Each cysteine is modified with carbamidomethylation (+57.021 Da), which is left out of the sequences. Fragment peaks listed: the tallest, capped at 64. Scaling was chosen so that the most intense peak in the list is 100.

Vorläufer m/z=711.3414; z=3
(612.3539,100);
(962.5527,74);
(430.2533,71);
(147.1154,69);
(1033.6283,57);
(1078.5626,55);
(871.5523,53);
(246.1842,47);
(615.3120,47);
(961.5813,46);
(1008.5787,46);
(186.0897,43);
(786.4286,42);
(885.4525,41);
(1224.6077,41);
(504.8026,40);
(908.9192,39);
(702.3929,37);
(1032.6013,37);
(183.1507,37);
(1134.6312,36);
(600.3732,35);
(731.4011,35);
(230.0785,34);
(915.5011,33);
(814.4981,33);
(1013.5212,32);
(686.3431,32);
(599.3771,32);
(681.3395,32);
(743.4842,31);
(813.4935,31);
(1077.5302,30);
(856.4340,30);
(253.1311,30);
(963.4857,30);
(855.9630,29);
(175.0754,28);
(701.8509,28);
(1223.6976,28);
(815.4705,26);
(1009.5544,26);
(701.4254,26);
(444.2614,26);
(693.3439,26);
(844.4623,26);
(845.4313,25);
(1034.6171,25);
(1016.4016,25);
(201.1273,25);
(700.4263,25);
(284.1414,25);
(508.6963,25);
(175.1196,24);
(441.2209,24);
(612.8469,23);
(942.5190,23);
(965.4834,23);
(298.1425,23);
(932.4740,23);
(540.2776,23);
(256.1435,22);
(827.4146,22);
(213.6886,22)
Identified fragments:
- 147.1154: y(1) +K
- 430.2533: y(3) +PW
- 1077.5302: y(8)
- 1224.6077: y(9) +F
- 681.3395: y(10)^2 +H
- 908.9192: y(13)^2 +YYE
- 298.1425: b(3)-18
Peptide: DSIYYEHFYNELQPWK (medium, 75%) or another sequence or form (very low, 25%)

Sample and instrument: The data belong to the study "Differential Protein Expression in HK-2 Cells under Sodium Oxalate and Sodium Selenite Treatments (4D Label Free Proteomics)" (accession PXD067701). Species sampled: Homo sapiens. Experimental condition: strain: HK-2; material: cells. Enzymatic digestion was performed using trypsin. MS instrument: Q Exactive | fragmentation: HCD.